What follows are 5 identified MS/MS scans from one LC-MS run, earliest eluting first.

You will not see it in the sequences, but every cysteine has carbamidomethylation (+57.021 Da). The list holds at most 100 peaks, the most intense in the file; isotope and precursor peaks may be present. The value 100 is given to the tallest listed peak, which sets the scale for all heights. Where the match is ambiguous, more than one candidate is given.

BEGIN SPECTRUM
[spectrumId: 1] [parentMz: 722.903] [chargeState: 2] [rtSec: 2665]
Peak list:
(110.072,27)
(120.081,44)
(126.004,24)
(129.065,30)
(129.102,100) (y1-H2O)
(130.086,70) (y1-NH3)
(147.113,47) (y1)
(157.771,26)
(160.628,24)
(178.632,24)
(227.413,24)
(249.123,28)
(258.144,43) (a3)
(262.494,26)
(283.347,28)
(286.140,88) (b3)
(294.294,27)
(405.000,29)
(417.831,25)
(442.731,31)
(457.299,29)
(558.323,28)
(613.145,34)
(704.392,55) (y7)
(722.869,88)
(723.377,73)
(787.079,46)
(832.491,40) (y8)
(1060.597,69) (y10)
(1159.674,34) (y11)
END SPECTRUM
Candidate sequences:
1) GDIVDIKGTGTIQK, 90%
Mods: none
From protein: Large ribosomal subunit protein eL21 (rpl21, A0A8C4DNT6)
Neutral mass: 1443.791 Da

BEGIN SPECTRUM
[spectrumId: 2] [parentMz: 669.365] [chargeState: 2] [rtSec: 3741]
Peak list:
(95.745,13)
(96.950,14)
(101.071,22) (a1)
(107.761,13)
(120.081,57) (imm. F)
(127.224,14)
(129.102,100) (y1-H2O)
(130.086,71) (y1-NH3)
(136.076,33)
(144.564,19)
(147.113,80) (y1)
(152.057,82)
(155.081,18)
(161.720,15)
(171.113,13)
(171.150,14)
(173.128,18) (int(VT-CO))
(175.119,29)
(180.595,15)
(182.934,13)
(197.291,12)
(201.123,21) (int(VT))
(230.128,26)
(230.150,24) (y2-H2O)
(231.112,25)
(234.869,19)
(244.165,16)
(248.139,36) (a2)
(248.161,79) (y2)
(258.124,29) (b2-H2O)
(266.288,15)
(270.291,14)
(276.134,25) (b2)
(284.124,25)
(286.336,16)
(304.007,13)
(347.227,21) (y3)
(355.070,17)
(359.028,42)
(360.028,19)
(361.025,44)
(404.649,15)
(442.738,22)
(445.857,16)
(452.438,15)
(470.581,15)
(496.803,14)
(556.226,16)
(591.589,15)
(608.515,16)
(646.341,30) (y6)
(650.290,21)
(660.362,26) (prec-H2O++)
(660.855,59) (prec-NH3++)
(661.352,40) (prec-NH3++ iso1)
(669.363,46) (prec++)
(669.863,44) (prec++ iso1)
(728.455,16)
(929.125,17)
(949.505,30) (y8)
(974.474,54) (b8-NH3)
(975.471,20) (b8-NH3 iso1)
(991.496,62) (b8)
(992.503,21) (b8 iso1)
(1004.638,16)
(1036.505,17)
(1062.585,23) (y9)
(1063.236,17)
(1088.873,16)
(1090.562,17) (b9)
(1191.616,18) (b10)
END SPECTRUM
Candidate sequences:
1) QFLFRPSDVTK, 99%
Mods: none
Neutral mass: 1336.715 Da

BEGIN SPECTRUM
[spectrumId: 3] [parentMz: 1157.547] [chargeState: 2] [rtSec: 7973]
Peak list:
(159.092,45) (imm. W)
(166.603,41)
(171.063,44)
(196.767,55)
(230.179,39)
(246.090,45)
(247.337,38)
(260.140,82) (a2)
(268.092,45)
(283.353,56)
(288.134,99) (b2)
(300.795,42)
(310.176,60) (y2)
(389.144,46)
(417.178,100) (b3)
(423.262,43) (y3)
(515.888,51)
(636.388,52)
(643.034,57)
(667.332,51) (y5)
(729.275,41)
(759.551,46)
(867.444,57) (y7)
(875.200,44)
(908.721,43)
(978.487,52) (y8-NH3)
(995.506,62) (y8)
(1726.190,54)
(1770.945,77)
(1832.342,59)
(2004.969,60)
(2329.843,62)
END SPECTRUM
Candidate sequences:
1) TWELTNSMQEVQSIDEIYK, 90%
Mods: none
From protein: COP9 signalosome complex subunit 5 (COPS5, E6ZIP7)
Neutral mass: 2313.079 Da

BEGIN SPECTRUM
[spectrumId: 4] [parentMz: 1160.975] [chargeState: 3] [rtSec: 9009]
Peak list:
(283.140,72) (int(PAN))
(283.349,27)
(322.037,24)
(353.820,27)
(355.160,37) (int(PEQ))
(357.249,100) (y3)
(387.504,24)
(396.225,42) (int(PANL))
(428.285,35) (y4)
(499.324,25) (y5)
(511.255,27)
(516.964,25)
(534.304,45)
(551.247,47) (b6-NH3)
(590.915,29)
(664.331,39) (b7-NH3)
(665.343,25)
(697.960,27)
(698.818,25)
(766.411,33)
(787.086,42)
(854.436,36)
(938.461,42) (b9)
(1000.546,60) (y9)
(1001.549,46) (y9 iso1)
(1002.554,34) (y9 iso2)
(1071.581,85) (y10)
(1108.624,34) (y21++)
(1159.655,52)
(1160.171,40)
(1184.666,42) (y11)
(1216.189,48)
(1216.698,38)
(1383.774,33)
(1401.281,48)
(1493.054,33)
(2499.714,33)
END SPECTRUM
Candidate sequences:
1) GLDPANLEQLITPLTTLGHLAQLAPEQFAAPLK, 90%
Mods: none
From protein: PDS5 cohesin associated factor B (pds5b, A0A8C4FCS7)
Neutral mass: 3479.903 Da

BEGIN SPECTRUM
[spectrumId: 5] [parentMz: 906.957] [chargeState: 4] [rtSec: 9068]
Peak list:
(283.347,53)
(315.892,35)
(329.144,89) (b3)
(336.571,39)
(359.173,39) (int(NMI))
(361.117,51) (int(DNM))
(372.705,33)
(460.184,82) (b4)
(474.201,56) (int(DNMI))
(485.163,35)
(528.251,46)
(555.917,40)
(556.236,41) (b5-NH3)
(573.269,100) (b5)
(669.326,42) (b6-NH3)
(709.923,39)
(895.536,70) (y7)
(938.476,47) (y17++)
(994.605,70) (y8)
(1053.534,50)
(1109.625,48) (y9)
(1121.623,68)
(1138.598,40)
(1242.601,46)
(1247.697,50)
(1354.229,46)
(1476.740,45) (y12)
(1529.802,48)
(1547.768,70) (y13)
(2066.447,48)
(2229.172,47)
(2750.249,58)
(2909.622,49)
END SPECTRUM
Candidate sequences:
1) VDNMIIPSEGFFGISAATGGLADDHDVLSFLLFR, 90%
Mods: none
From protein: Lectin, mannose-binding, 1 (lman1, A0A8C4H2J1)
Neutral mass: 3623.799 Da

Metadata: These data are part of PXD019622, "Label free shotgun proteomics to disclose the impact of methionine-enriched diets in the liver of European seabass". The sample material stems from Dicentrarchus labrax. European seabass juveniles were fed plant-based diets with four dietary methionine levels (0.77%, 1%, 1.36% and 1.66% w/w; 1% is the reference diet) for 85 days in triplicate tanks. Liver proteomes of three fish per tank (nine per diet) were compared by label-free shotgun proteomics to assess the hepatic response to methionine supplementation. The sample: material: liver; time: 85 days of feeding. Proteolytic enzyme: trypsin. Measurements were performed with Q Exactive as the instrument.